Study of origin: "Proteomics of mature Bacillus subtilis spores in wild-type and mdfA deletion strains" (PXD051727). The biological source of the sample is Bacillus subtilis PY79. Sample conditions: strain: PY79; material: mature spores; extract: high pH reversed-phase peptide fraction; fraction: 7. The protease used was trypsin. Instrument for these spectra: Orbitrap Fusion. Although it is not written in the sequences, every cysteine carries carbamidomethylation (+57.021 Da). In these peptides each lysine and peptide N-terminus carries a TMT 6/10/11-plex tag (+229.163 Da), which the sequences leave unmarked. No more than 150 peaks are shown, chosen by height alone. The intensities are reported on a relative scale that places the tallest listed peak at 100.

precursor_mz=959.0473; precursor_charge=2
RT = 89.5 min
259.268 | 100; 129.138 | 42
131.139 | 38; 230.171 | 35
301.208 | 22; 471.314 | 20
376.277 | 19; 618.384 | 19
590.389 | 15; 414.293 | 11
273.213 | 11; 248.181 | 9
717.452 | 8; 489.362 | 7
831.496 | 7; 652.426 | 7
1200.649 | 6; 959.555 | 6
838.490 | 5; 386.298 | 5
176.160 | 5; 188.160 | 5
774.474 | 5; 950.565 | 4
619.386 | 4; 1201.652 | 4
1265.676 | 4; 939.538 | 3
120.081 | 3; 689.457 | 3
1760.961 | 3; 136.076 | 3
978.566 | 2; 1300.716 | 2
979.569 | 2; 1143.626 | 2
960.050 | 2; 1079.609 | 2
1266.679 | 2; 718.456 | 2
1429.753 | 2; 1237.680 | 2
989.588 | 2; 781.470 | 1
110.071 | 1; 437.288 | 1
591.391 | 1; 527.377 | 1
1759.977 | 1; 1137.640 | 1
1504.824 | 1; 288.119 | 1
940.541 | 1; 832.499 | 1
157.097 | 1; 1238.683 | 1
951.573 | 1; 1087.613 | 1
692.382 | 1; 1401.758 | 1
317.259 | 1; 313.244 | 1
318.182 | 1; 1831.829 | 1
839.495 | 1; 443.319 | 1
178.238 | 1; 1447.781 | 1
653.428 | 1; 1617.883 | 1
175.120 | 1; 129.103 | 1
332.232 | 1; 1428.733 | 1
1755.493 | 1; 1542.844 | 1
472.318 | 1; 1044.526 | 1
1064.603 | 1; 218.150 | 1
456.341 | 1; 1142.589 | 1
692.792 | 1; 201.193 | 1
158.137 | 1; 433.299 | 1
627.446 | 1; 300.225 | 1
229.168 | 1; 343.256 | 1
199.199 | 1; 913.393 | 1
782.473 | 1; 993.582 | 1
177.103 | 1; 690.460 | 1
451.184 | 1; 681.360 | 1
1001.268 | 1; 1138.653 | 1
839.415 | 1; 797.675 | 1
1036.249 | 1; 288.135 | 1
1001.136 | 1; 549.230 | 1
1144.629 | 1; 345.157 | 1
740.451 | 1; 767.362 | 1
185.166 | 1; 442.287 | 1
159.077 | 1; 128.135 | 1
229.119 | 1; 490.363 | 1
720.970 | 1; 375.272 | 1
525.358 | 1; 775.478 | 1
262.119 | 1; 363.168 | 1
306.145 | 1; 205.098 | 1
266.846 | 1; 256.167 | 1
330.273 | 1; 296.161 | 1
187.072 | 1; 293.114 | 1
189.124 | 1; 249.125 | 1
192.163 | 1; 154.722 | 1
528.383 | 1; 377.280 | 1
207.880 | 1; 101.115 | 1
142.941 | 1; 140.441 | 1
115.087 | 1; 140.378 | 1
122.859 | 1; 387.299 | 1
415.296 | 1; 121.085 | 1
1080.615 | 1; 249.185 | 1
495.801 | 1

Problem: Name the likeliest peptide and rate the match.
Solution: ALGFVGGFTGEYIK
P(correct): 99%

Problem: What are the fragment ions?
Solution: 120.081 imm F, 121.085 imm F isotope, 128.135 reporter ion, 129.103 int VG-CO, 129.138 reporter ion, 131.139 reporter ion, 136.076 imm Y, 157.097 int VG, 159.077 int TG, 177.103 int GF-CO, 187.072 int GE, 205.098 int GF, 230.171 tag ion, 249.125 int FT, 262.119 int GGF, 273.213 a1, 288.119 int TGE, 288.135 int GFT-H2O, 293.114 int EY, 301.208 b1, 306.145 int GFT, 318.182 int LGF, 363.168 int GGFT, 376.277 y1, 377.280 y1 isotope, 386.298 a2, 387.299 a2 isotope, 414.293 b2, 415.296 b2 isotope, 443.319 a3, 451.184 int TGEY, 471.314 b3, 472.318 b3 isotope, 489.362 y2, 490.363 y2 isotope, 590.389 a4, 591.391 a4 isotope, 618.384 b4, 619.386 b4 isotope, 652.426 y3, 653.428 y3 isotope, 689.457 a5, 690.460 a5 isotope, 717.452 b5, 718.456 b5 isotope, 774.474 b6, 775.478 b6 isotope, 781.470 y4, 782.473 y4 isotope, 831.496 b7, 832.499 b7 isotope, 838.490 y5, 839.495 y5 isotope, 939.538 y6, 940.541 y6 isotope, 950.565 a8, 951.573 a8 isotope, 978.566 b8, 979.569 b8 isotope, 1079.609 b9, 1080.615 b9 isotope, 1143.626 y8, 1144.629 y8 isotope, 1200.649 y9, 1201.652 y9 isotope, 1237.680 a11, 1238.683 a11 isotope, 1265.676 b11, 1266.679 b11 isotope, 1428.733 b12, 1429.753 y11-NH3